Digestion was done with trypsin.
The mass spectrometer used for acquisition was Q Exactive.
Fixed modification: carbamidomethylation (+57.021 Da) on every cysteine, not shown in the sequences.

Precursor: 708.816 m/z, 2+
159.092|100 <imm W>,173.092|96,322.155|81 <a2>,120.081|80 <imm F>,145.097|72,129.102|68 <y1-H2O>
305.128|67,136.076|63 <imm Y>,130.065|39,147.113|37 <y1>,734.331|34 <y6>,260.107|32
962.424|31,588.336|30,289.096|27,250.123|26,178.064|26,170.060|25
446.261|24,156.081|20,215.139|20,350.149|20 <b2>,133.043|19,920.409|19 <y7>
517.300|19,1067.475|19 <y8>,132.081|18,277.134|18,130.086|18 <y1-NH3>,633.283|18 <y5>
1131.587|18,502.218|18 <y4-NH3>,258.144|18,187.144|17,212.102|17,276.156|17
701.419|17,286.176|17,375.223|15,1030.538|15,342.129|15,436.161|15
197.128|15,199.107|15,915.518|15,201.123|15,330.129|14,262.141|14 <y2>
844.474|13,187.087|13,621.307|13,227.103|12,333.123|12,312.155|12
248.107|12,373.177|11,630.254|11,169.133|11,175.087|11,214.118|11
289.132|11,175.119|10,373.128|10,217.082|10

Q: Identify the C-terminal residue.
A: Lysine, symbol K.

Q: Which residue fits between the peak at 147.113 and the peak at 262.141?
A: Measured gap 115.028 versus residue mass 115.027: a match to aspartate (D).

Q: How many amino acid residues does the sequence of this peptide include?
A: 10 residues long.

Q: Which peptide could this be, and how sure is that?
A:
* WYFWTNQEDK: confident, 99%

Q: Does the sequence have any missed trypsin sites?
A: No, none.